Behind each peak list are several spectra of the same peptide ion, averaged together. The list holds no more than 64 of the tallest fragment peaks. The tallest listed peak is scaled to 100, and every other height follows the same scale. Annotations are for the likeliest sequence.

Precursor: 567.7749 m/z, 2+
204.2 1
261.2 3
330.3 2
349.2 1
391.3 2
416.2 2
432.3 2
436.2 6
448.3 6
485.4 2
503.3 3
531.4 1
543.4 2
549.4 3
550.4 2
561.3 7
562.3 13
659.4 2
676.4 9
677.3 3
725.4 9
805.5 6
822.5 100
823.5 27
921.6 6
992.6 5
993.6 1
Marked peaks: 391.3 y3, 448.3 y4, 562.3 y5, 725.4 y6, 822.5 y7, 921.6 y8, 992.6 y9, 805.5 y7-NH3, 659.4 a7, 823.5 y7 13C, 993.6 y9 13C
Putative peptide: AAAVPYNGEDK, 0.99
Molecular formula: C49H75N13O18; Share of listed intensity explained: 78%; Cleavages seen: 7 of 10; Residues whose order the peaks leave open: E9-K11

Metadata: The sample comes from Zea mays. Method used for fragmentation: HCD. MS2 resolution: low (0.5 m/z tolerance).